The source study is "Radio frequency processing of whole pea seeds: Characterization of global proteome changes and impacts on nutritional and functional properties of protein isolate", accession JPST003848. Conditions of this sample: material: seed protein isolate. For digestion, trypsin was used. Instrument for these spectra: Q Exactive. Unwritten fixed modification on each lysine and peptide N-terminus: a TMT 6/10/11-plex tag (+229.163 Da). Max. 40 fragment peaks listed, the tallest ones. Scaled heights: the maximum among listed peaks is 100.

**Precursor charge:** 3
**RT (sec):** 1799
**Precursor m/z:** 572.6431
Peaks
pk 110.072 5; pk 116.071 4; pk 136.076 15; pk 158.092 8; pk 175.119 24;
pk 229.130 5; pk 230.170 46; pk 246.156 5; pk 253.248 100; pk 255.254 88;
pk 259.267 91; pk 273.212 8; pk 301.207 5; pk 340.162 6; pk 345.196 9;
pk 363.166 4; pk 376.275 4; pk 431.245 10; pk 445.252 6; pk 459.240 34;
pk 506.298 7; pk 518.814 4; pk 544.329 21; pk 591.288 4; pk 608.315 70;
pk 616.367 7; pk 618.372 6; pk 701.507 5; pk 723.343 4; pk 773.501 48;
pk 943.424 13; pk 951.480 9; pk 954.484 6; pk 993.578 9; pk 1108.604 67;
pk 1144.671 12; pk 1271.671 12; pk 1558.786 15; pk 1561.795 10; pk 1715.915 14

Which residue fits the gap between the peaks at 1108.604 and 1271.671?
The spacing of 163.067 matches tyrosine (Y), whose residue mass is 163.063.

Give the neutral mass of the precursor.
With 1.00728 as the proton mass, (m/z − 1.00728) × 3 = 1714.907 Da.

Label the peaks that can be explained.
mz,ion
175.119,y(1) +R
246.156,y(2) +A
445.252,y(4) +AQ
608.315,y(5) +Y
723.343,y(6) +N[+0.9840]
943.424,y(8) +YG
301.207,b(1) +A
993.578,b(5)
1108.604,b(6) +N[+0.9840]
1271.671,b(7) +Y
158.092,y(1)-NH3
229.130,y(2)-NH3
591.288,y(5)-NH3
273.212,a(1)
1715.915,parent
363.166,int YAQ
136.076,imm. Y
230.170,intact tag

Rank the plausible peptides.
AKDYGN[+0.9840]YAQAR, probability 0.99

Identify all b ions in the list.
b1, b5, b6 and b7.

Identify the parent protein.
Oleosin (KIW84_050867, A0A9D4WKG4, Pisum sativum), residues 139 to 149.

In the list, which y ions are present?
y1, y2, y4, y5, y6 and y8.

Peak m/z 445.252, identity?
The ion y(4) accounts for m/z 445.252: the last 4 residues (AQAR), charge 1+.